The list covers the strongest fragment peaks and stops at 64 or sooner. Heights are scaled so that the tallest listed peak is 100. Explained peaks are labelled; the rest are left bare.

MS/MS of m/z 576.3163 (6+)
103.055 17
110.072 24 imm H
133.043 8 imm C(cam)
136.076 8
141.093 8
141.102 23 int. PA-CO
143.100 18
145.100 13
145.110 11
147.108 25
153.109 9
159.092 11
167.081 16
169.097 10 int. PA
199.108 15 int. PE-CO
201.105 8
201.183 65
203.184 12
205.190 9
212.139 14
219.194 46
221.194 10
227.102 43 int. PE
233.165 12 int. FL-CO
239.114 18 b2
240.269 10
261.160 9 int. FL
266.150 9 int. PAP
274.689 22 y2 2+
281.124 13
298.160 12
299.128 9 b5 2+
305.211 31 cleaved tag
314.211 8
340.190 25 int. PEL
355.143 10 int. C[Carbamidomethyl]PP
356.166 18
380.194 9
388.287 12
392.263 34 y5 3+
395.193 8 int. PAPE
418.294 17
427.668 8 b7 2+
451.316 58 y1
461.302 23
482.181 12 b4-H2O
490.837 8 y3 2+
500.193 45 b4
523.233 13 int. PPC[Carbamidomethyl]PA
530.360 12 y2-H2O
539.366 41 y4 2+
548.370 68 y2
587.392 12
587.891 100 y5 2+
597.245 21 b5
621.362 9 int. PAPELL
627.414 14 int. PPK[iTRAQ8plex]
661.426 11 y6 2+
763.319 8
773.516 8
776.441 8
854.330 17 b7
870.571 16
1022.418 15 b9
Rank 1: THTC[Carbamidomethyl]PPC[Carbamidomethyl]PAPELLGGPSVFLFPPK[iTRAQ8plex]PK[iTRAQ8plex] - good
Modified residues: carbamidomethylation on C4, carbamidomethylation on C7, an iTRAQ 8-plex tag on K24 and an iTRAQ 8-plex tag on K26
Theoretical neutral mass: 3451.8610 Da
Mass error: -2.0 ppm
Matched intensity: 62%
Cleavages seen: 11 of 25
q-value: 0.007
Stretches of unproven order: T1-H2, T3-C4, P6-C7, P8-A9, P10-L20

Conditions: Organism(s): Homo sapiens. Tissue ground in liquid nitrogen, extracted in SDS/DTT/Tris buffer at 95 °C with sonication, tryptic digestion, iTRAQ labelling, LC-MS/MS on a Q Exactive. Sample details: material: uterosacral ligament connective tissue. The enzyme used for digestion was trypsin. The mass spectrometer used for acquisition was Q Exactive.